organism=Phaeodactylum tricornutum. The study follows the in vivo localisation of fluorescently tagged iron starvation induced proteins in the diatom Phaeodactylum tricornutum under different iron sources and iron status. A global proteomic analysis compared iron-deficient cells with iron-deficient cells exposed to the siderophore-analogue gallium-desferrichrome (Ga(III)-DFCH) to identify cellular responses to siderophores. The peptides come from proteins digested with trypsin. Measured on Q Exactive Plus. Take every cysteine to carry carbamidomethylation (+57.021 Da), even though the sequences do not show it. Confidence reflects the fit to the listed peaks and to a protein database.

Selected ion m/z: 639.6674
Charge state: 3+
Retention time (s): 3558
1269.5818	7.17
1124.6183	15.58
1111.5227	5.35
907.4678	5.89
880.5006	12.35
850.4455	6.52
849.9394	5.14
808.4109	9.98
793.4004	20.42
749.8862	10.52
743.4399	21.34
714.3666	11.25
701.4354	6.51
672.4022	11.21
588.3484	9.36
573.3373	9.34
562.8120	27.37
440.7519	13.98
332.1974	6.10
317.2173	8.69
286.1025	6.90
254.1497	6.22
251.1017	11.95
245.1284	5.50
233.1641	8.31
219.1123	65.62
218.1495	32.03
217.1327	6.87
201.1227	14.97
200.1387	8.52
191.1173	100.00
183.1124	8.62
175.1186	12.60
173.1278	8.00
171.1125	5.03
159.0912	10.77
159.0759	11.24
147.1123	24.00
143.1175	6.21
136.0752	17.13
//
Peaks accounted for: 143.1175 internal AV-CO | 147.1123 y_1 | 159.0759 internal SA | 171.1125 internal AV | 191.1173 a_2 | 200.1387 y_2-H2O | 201.1227 y_2-NH3 | 217.1327 internal PF-CO | 218.1495 y_2 | 219.1123 b_2 | 245.1284 internal PF | 317.2173 y_3 | 332.1974 b_3 | 440.7519 y_9²⁺ | 562.8120 y_11²⁺ | 573.3373 y_6 | 672.4022 y_7 | 714.3666 y_14²⁺ | 743.4399 y_8 | 749.8862 y_15²⁺ | 793.4004 y_16²⁺ | 849.9394 y_17²⁺ | 850.4455 y_17²⁺ iso1 | 880.5006 y_9 | 1124.6183 y_11
Rank 1: AFLSASTDPFHAVANAVAK [99%]
Modified residues: none
Calculated monoisotopic mass: 1915.9792 Da
Cleavages seen: 12 of 18
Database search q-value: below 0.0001
Source protein: aspartyl aminopeptidase (PHATRDRAFT_27719, B7G0H5)
Location: 21-39
Observed mass: 1915.980 Da
Residues whose order the peaks leave open: A1-F2, S6-D8, P9-F10, A14-A16